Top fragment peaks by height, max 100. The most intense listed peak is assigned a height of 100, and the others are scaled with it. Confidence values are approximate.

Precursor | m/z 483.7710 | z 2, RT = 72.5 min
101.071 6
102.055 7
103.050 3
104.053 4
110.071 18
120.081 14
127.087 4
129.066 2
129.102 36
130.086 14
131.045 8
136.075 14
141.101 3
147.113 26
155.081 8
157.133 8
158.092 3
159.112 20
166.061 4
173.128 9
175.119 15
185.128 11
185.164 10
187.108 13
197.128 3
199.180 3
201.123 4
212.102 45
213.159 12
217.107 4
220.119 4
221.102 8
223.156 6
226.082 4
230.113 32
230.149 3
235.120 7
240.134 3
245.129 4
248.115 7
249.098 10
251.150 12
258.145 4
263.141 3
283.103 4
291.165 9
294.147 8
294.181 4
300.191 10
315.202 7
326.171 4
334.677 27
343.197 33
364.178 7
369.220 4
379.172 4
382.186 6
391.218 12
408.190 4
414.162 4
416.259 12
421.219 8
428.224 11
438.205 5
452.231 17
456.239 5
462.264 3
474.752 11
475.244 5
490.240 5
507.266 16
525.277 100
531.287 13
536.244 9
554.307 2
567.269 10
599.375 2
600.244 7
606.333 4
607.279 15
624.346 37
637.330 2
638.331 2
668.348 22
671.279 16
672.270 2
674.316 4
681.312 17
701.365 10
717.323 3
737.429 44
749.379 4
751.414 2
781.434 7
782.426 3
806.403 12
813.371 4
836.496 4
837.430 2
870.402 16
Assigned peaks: y5 at 525.277; b2-H2O at 212.102; y7 at 737.429; y6 at 624.346; y1-H2O at 129.102; b3 at 343.197; b2 at 230.113; y1 at 147.113; imm H at 110.071; y5-H2O at 507.266; y1-NH3 at 130.086; y4 at 428.224; y3 at 291.165; b1 at 131.045; a3 at 315.202; y7^2 at 369.220; internal PHGS at 379.172; y6-H2O at 606.333; y8 at 836.496; y5^2 at 263.141; a1 at 103.050
Likeliest peptide: [+43.0058]-SVLVPHGSK
How sure: 0.99
Not ruled out: none
Formula: C42H71N13O13
Mass error: -2.0 ppm
Explained intensity: 43%
Cleavages seen: 7 of 8
Order not shown by the fragments: G7-S8

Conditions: The sample was sourced from Homo sapiens. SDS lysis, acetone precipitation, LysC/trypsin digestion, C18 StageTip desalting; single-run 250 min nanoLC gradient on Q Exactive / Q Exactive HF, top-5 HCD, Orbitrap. Experimental condition: material: cell line; strain: 59M. Proteins were subjected to digestion with trypsin. Dissociation method: HCD.